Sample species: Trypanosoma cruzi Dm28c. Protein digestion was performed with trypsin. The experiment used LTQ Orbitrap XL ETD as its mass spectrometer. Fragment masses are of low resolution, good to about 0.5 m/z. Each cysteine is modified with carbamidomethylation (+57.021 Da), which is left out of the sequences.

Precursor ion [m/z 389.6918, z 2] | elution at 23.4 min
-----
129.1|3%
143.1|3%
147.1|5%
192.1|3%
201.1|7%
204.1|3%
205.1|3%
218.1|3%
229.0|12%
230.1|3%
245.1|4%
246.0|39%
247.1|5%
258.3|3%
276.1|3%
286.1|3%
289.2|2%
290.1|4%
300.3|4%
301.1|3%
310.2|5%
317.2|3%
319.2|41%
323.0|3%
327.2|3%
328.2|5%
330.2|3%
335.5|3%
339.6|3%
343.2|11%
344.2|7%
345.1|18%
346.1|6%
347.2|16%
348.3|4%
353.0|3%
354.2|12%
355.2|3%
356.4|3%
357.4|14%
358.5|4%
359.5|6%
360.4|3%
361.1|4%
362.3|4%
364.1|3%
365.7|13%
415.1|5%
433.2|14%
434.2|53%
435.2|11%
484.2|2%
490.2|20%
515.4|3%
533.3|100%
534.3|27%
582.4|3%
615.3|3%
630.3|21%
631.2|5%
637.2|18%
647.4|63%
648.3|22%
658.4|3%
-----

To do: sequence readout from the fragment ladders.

With a charge of 2+, the precursor at m/z 389.6918 amounts to 777.369 Da as a neutral molecule.

With water plus a proton (19.018) as the starting point, the y ladder from the C-terminus reads:
y1 147.1: +128.1 = K/Q
y2 276.1: +129.0 = E
y3 347.2: +71.1 = A
y4 434.2: +87.0 = S
y5 533.3: +99.1 = V
y6 647.4: +114.1 = N
From the end of the y ladder to the whole peptide (MH+): 131.0 = M

b series, N-terminal end first, starting from the mass of a proton (1.007):
b2 246.0: +245.0 = a gap (could be M + N, in either order)
b3 345.1: +99.1 = V

The peptide in the match is MNVSAEK, at 777.369 Da by calculation. Caveat: nothing in these steps tells K from Q.

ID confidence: confident, 99%
Peaks accounted for: y1-H2O (129.1), y1 (147.1), b2-NH3 (229.0), b2 (246.0), y2 (276.1), a3 (317.2), b3-H2O (327.2), b3-NH3 (328.2), b3 (345.1), y3 (347.2), b4-NH3 (415.1), y4 (434.2), y4 isotope (435.2), y5-H2O (515.4), y5 (533.3), y5 isotope (534.3), y6-NH3 (630.3), y6-NH3 isotope (631.2), y6 (647.4), y6 isotope (648.3)